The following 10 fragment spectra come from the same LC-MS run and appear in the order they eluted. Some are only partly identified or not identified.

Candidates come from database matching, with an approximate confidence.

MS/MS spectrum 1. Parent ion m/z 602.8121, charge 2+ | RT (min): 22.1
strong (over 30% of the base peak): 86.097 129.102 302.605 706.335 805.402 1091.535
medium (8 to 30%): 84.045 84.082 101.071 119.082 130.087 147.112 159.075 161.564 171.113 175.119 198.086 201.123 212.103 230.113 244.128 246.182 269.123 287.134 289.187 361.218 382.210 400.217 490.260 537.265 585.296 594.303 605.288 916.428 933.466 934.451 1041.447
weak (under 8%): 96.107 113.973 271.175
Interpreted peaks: nothing assigned
Peptide matches: none found

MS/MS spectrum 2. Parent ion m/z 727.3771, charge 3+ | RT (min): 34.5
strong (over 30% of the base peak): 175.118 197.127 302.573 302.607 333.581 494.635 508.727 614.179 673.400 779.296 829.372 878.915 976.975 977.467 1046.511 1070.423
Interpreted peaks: 175.118 -> y1 +R | 673.400 -> y6 | 1046.511 -> y9 +EEN[Deamidated] | 829.372 -> y14(2+) | 878.915 -> y15(2+) +V | 976.975 -> y17(2+) +PV
Peptide matches:
- KVPVVNSSWHEEN[Deamidated]GQTVIR, probability 0.85
- something unlisted, probability 0.15
Cleavages seen: 6 of 18
Order taken from the database: K1-V2, P3-V4, N6-H10, E11-N13, G14-I18

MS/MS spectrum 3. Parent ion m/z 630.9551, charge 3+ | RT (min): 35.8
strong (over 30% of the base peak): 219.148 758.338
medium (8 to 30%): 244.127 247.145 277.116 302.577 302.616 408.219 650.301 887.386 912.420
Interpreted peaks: 408.219 -> y3 +FNK | 912.420 -> y7 | 650.301 -> y11(2+) | 758.338 -> y13(2+) +SE | 247.145 -> b2 +VF | 244.127 -> y2-17 | 887.386 -> y15-18(2+) | 219.148 -> a2 | 277.116 -> FE internal
Peptide matches:
- VFESEGDSKNW[Oxidation]TSFNK, probability 0.35
- something unlisted, probability 0.65

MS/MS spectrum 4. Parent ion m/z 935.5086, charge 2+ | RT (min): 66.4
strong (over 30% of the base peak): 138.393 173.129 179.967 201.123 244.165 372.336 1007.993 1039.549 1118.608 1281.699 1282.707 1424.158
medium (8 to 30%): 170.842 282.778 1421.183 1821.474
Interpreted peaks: 244.165 -> y2 +PK | 1281.699 -> y12 | 201.123 -> b2 +TV | 173.129 -> a2 | 1282.707 -> y12 iso1
Peptide matches:
- TVITGDPNLSLEEVGVPK selected as M+2, probability 0.60
- something unlisted, probability 0.40

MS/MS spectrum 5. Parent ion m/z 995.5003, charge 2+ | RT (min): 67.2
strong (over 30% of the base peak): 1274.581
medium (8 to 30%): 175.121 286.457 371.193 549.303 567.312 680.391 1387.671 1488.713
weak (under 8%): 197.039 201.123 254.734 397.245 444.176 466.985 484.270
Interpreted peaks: 175.121 -> y1 +R | 1274.581 -> y11 | 1387.671 -> y12 +I | 1488.713 -> y13 +T | 201.123 -> b2 +SL | 371.193 -> b4-18 | 484.270 -> b5-18
Peptide matches:
- SLSTITIPETVVND[Methyl]TDDR, probability 0.10
- SLSTITIPETVVNDTD[Methyl]DR, probability 0.10
- SLSTITIPETVVNDTDD[Methyl]R, probability 0.10
- SLSTITIPE[Methyl]TVVNDTDDR, probability 0.05
- something unlisted, probability 0.65

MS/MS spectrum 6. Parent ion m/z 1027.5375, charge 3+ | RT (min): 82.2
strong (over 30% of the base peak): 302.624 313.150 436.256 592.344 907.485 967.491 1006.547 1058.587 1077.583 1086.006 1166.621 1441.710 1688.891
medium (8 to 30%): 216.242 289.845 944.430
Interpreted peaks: 436.256 -> y4 | 592.344 -> y6 +GV | 907.485 -> y9 +SDI | 1006.547 -> y10 +V | 1077.583 -> y11 +A | 1688.891 -> y16 | 1166.621 -> y22-17(2+)
Peptide matches:
- VSATAWDAYLQGKPLQC[Carbamidomethyl]IAVSDIGVFAAK selected as M+1, probability 0.60
- something unlisted, probability 0.40

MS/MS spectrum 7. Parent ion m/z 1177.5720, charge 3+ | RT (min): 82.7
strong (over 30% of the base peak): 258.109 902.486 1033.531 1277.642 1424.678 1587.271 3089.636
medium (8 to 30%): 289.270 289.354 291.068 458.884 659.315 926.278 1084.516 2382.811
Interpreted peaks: 902.486 -> y7 | 1033.531 -> y8 +M | 1277.642 -> y10 +PF | 1424.678 -> y11 +M[Oxidation] | 258.109 -> b3 +GAE
Peptide matches:
- GAEVTGFSNLEEDQVQLSSIM[Oxidation]PFMLEDELKR selected as M+2, probability 0.55
- something unlisted, probability 0.45

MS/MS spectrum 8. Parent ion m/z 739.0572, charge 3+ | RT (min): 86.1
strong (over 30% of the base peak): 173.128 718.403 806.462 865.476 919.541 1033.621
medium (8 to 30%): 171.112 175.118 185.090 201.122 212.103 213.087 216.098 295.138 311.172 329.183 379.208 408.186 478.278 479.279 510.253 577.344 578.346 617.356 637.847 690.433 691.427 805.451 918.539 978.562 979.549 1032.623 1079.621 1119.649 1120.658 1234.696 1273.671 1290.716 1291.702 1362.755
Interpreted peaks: 175.118 -> y1 +R | 617.356 -> y5 | 718.403 -> y6 +T | 865.476 -> y7 +F | 978.562 -> y8 +L | 1079.621 -> y9 +T | 1290.716 -> y11 +PN | 201.122 -> b2 +TV | 329.183 -> b3 +Q | 1273.671 -> y11-17 | 311.172 -> b3-18 | 173.128 -> a2 | 510.253 -> PSLPD internal
Peptide matches:
- TVQSPSLPDPNTLFTSLLER, probability 0.90
Cleavages seen: 9 of 19
Order taken from the database: T1-V2, S4-D9, P10-N11, S16-E19

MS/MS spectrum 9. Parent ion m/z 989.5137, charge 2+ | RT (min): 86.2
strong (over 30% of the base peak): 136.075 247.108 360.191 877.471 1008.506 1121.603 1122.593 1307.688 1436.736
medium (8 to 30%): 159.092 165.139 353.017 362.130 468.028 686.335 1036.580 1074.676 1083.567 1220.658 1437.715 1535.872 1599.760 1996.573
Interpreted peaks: 877.471 -> y7 | 1008.506 -> y8 +M | 1121.603 -> y9 +I | 1220.658 -> y10 +V | 1307.688 -> y11 +S | 1436.736 -> y12 +E | 247.108 -> b2-18 | 360.191 -> b3-18 | 136.075 -> Imm-Y
Peptide matches:
- YTIYESVIMPIESYLR selected as M+1, probability 0.90
Cleavages seen: 6 of 15
Order taken from the database: Y1-Y4, P10-R16

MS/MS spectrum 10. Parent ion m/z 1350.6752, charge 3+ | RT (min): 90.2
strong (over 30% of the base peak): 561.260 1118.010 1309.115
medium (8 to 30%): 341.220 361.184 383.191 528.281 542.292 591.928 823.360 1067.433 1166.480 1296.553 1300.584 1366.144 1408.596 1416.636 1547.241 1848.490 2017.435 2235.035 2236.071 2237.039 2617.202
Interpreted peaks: 361.184 -> y3 +GER | 561.260 -> y5 +AE | 823.360 -> y7 +FD | 1067.433 -> y9 +ED | 1166.480 -> y10 +V | 2235.035 -> y19 | 1118.010 -> y19(2+) | 2617.202 -> y23 | 1309.115 -> y23(2+) | 341.220 -> b3 +LNL | 1300.584 -> y23-17(2+) | 542.292 -> b5-17 | 383.191 -> PGLD internal
Peptide matches:
- LNLAFVANLFNTIPGLDPITEEEKLEVEDFDAEGER selected as M+2, probability 0.60
- LNLAFVANLFN[Deamidated]TIPGLDPITEEEKLEVEDFDAEGER selected as M+1, probability 0.25
- LNLAFVAN[Deamidated]LFNTIPGLDPITEEEKLEVEDFDAEGER selected as M+1, probability 0.05

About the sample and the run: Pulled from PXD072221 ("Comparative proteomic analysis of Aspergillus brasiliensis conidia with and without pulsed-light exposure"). Material from Aspergillus brasiliensis CBS 101740 was analysed. The digestion used trypsin. Instrument for these spectra: Q Exactive HF.